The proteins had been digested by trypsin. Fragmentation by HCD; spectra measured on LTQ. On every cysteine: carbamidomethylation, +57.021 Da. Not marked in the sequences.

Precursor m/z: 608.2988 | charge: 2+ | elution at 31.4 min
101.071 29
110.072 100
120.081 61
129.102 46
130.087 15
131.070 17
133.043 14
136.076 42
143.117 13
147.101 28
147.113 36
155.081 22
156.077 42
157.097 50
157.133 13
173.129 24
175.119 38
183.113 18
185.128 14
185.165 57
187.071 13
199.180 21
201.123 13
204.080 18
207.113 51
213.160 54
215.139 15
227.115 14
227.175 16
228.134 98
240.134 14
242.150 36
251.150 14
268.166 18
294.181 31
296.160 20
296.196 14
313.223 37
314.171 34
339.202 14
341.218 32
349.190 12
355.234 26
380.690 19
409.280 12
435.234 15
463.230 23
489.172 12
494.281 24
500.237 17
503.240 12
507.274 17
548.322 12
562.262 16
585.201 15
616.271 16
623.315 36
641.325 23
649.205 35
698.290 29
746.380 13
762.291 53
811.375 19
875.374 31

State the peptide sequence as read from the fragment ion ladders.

The precursor sits at m/z 608.2988 with charge 2+, so the neutral mass is 1214.583 Da.

y-ion ladder, read starting at the C-terminus, from H2O plus a proton (19.018):
y1 156.077: +137.059 = H
y2 227.115: +71.038 = A
y4 489.172: +262.057 = possibly D + M(+15.99)
y5 649.205: +160.033 = C(+57.02)
y6 762.291: +113.086 = L/I
y7 875.374: +113.083 = L/I
Whole peptide (MH+) minus the last y ion: 340.22 = a gap, left open

b ions, from the N-terminus, starting at a proton (1.007):
b? 157.097: +156.090 = possibly R, or G + V
b? 228.134: +71.037 = A
b? 341.218: +113.084 = L/I

These singly charged ions give only part of the sequence: <gap 156.090>ALLLC<gap 262.057>AH. Any L could be I.

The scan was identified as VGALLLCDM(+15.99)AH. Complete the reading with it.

Gap 156.090 -> VG (156.090)
Gap 262.057 -> DM(+15.99) (262.062)
Its calculated mass is 1214.579 Da, and the precursor gives 1214.583.

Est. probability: 99%
Ion assignments: imm H = 110.072, a2 = 129.102, imm C(cam) = 133.043, y1 = 156.077, b2 = 157.097, y2 = 227.115, b3 = 228.134, GAL internal = 242.150, a4 = 313.223, b4 = 341.218, GALL internal = 355.234, y4 = 489.172, y5 = 649.205, y6-64 = 698.290, y6 = 762.291, y7-64 = 811.375, y7 = 875.374